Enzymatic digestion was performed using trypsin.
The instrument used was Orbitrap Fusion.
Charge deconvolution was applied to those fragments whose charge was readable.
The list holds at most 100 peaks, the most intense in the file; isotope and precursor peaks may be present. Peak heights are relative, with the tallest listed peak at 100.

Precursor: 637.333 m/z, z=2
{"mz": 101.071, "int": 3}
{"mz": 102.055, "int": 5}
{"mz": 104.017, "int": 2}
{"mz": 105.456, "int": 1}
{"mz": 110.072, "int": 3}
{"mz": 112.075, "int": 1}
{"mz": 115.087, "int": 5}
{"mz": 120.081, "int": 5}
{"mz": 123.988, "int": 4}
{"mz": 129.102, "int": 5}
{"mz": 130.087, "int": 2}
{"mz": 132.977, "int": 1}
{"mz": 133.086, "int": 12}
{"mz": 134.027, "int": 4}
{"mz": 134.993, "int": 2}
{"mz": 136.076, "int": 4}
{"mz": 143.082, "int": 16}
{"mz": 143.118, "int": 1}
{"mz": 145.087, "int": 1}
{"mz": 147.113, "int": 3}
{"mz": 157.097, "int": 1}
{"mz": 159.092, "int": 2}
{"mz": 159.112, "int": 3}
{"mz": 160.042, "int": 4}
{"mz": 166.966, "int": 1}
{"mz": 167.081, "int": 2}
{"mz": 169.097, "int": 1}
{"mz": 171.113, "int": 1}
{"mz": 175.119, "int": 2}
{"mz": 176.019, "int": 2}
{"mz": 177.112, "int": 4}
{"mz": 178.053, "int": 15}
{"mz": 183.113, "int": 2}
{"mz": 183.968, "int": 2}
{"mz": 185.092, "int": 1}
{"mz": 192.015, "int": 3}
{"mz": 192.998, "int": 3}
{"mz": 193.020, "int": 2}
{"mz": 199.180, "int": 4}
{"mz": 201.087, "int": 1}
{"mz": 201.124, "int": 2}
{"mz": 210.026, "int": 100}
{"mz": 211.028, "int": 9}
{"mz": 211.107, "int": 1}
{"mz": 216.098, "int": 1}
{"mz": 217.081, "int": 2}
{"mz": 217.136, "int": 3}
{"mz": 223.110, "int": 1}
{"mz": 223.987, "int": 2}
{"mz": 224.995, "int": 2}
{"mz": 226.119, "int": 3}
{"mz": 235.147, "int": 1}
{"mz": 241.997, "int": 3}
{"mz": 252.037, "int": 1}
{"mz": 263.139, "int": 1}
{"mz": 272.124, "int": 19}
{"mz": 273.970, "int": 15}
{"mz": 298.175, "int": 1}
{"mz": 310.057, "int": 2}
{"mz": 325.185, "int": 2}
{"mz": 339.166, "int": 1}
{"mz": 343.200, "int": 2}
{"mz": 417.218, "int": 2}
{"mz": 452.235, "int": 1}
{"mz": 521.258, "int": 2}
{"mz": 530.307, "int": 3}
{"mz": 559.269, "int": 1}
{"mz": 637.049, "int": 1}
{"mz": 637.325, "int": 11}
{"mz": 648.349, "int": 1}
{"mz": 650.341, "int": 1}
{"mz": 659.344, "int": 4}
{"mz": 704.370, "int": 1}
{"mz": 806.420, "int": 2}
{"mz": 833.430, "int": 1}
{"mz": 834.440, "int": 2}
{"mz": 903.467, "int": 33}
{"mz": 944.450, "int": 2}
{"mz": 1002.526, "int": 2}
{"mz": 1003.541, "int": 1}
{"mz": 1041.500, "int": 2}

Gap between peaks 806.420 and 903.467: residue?
The spacing comes out at 97.047. That corresponds to proline (P), residue mass 97.053.

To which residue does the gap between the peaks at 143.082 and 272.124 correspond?
The peaks are 129.042 apart, matching glutamate (E) with residue mass 129.043.

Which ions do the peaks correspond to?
{"903.467": "y8", "272.124": "b3", "143.082": "b2", "115.087": "a2", "120.081": "Imm-F", "102.055": "Imm-E", "659.344": "y6", "101.071": "Imm-Q", "530.307": "y5", "175.119": "y1", "806.420": "y7", "1002.526": "y9", "417.218": "y4", "452.235": "y8^2"}

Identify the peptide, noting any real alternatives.
  AAEVPFELGGQR | secure, 99%

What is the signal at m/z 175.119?
The peak at m/z 175.119 belongs to y1, i.e. the last residue (R), charge 1+.